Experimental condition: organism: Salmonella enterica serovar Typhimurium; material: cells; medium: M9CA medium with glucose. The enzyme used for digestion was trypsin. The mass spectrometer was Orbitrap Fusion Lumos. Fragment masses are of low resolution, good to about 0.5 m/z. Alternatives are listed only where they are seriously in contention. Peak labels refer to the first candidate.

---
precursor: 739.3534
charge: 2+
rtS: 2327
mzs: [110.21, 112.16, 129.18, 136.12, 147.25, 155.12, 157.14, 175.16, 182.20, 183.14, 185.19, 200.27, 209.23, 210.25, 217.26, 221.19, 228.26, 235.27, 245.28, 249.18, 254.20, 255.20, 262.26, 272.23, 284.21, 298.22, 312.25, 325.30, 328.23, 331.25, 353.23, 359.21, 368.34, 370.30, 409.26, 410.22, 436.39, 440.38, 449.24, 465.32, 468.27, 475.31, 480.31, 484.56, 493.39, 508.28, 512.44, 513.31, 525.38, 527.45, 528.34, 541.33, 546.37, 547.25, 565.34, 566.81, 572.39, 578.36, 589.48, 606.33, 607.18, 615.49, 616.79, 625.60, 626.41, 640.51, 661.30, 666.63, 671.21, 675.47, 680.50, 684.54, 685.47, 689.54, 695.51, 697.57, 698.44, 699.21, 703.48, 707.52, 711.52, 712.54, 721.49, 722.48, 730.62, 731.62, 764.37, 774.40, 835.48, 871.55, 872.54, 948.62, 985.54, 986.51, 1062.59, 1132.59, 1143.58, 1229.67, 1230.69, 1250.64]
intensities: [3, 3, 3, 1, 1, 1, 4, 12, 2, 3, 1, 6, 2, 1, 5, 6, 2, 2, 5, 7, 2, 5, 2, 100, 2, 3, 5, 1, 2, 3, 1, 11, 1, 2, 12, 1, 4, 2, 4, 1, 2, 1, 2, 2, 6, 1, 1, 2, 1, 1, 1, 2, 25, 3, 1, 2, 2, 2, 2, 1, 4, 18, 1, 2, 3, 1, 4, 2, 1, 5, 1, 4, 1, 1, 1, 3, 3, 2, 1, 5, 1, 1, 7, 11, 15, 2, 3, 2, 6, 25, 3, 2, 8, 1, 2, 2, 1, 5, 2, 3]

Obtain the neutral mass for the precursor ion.
M = (m/z − 1.00728) × 2 = 1476.692 Da.

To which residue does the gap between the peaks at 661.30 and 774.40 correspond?
The separation is 113.10, consistent with leucine or isoleucine (L/I) at residue mass 113.08.

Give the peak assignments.
175.16 -> y1 +R; 312.25 -> y2 +H; 409.26 -> y3 +P; 546.37 -> y4 +H; 661.30 -> y5 +D; 774.40 -> y6 +I; 871.55 -> y7 +P; 436.39 -> y7^2; 985.54 -> y8 +N; 1132.59 -> y9 +F; 566.81 -> y9^2; 1229.67 -> y10 +P; 615.49 -> y10^2; 249.18 -> b2 +M(ox)T; 607.18 -> b5 +PFN; 157.14 -> y1-H2O; 221.19 -> a2; 730.62 -> precursor-H2O^2; 110.21 -> Imm-H; 410.22 -> y3 M+1; 547.25 -> y4 M+1; 872.54 -> y7 M+1; 986.51 -> y8 M+1; 1230.69 -> y10 M+1

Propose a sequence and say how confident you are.
M(ox)TPFNPIDHPHR
Reliability: near certain
Other contenders: none found

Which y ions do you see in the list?
y1, y2, y3, y4, y5, y6, y7, y8, y9 and y10.